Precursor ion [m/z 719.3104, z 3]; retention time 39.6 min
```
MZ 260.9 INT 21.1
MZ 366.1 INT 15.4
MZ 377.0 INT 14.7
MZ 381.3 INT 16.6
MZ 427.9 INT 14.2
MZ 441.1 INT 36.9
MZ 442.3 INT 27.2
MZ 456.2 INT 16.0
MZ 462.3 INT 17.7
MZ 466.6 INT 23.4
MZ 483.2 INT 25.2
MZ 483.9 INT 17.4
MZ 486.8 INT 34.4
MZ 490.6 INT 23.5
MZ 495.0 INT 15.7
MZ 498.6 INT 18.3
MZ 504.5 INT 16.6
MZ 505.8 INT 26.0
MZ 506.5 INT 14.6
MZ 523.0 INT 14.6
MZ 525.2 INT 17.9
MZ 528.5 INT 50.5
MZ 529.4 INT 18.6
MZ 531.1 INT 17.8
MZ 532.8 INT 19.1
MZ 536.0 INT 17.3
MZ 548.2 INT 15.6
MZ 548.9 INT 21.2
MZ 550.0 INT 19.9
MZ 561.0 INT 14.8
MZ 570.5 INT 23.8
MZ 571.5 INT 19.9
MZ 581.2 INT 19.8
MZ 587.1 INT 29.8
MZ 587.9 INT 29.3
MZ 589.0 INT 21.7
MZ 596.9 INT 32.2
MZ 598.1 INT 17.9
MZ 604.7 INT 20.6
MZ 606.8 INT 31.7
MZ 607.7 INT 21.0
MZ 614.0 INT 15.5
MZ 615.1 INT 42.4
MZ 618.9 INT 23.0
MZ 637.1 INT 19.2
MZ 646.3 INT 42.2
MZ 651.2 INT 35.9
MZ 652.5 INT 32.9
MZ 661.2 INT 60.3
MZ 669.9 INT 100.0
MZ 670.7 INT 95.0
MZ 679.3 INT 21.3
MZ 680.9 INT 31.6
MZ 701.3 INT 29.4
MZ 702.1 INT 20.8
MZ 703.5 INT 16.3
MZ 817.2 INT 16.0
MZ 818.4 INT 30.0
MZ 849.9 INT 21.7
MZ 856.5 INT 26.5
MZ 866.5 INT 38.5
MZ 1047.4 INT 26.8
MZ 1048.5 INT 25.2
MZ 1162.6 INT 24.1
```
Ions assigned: 651.2 = y6 | 866.5 = y8 +SQ | 669.9 = y12(2+) | 441.1 = b4 | 528.5 = b5 +S | 615.1 = b6 +S | 817.2 = b8 +SD | 466.6 = b9(2+) +D | 1047.4 = b10 +D | 1162.6 = b11 +D | 529.4 = b5 iso1
Proposed sequence: RGNLSSSDDDDQSQTDNSSK
Confidence: 0.99
Other candidates: none found
Elemental formula: C80H130N28O42
Precursor mass error: +9.1 ppm
Share of listed intensity explained: 25%
Bonds covered: 9 of 19
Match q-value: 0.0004
Precursor neutral mass: 2154.909 Da

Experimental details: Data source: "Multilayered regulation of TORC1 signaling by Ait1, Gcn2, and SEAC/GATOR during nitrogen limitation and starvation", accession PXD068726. organism=Saccharomyces cerevisiae. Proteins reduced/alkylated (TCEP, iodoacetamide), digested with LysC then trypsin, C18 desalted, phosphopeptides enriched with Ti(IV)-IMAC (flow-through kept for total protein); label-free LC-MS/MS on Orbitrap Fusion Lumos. Peptides were produced with trypsin as the protease. What were the spectra measured on? Orbitrap Fusion Lumos. Fragment masses are of low resolution, good to about 0.5 m/z.